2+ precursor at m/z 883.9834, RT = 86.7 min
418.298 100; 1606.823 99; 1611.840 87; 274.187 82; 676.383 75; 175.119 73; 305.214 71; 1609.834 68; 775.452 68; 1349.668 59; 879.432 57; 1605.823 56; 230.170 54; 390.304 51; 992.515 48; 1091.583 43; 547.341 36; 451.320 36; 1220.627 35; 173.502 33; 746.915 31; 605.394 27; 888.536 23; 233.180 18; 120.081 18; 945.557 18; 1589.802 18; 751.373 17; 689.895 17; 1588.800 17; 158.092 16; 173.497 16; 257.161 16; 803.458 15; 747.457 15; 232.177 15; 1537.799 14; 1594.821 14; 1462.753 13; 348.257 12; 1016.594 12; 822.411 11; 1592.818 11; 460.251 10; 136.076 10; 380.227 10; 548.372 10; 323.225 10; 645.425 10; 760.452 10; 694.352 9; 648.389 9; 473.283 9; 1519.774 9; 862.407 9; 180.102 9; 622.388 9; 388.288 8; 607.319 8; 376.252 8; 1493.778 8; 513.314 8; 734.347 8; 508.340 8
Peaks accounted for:
175.119: y1 +R
274.187: y2 +V
460.251: y4 +GE
607.319: y5 +F
694.352: y6 +S
751.373: y7 +G
822.411: y8 +A
879.432: y9 +G
992.515: y10 +I
1091.583: y11 +V
1220.627: y12 +E
1349.668: y13 +E
418.298: b1 +(+304.21)-I
547.341: b2 +E
676.383: b3 +E
775.452: b4 +V
888.536: b5 +I
945.557: b6 +G
1016.594: b7 +A
1493.778: b12
158.092: y1-NH3
257.161: y2-NH3
734.347: y7-NH3
862.407: y9-NH3
390.304: a1
648.389: a3
747.457: a4
120.081: immonium F
305.214: intact tag
Top candidate: (+304.21)-IEEVIGAGSFGEVR
Match confidence: confident
Modified residues: a TMTpro tag on the N-terminus | Elemental formula: C72[13C]7H128N18[15N]2O25 | Bonds covered: 12 of 13 | Source protein: Ephrin type-B receptor 6 (Ephb6, P0C0K7) | Residues: 664-677 | Neutral mass: 1765.952 Da

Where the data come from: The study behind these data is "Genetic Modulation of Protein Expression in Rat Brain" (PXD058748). Sample organism: Rattus norvegicus. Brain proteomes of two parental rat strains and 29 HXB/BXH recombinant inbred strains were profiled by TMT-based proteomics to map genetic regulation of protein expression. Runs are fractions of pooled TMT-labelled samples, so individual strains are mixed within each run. The sample: material: whole brain. Proteolysis was carried out with trypsin. Instrument and fragmentation method: Orbitrap Fusion, HCD.